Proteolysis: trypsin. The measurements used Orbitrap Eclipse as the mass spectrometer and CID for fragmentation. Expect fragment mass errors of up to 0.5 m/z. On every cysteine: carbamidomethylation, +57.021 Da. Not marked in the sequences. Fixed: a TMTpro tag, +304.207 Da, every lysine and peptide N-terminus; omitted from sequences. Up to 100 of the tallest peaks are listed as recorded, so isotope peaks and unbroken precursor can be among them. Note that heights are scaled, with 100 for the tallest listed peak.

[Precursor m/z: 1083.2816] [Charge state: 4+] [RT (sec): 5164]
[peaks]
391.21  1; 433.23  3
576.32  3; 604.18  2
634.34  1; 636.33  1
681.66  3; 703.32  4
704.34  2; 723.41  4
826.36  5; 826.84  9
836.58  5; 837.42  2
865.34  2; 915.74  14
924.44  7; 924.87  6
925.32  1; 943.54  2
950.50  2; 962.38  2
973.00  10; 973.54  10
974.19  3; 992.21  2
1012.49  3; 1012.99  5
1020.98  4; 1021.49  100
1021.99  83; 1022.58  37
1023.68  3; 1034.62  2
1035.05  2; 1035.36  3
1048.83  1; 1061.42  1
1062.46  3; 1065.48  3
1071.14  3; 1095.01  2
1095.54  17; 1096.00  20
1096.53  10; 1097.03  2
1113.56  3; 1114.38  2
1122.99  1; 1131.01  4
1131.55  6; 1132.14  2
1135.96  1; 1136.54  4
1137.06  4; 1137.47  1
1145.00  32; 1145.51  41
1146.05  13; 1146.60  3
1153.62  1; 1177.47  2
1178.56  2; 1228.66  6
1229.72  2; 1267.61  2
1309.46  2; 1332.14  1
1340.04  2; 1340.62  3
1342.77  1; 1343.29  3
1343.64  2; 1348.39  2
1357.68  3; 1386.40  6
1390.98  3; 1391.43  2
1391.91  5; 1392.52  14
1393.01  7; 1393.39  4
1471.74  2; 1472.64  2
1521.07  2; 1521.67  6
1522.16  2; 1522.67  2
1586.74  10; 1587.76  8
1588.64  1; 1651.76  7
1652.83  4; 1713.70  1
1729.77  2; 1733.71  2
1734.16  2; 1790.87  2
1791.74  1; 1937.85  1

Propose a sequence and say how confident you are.
1) TAVFINYDENDGFFDHVPPPVPGTESAEDKEER [0.99]

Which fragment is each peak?
433.23 (y3), 865.34 (y4), 1651.76 (y12), 826.84 (y12++), 924.44 (y14++), 973.00 (y15++), 1021.49 (y16++), 1071.14 (y17++), 915.74 (y22+++), 576.32 (b3), 723.41 (b4), 836.58 (b5), 950.50 (b6), 1113.56 (b7), 1228.66 (b8), 1357.68 (b9), 1586.74 (b11), 1096.00 (b16++), 1145.51 (b17++), 837.42 (b5 isotope), 1114.38 (b7 isotope), 1229.72 (b8 isotope), 1587.76 (b11 isotope), 1652.83 (y12 isotope)

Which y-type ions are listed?
y3, y4, y12, y14, y15, y16, y17 and y22.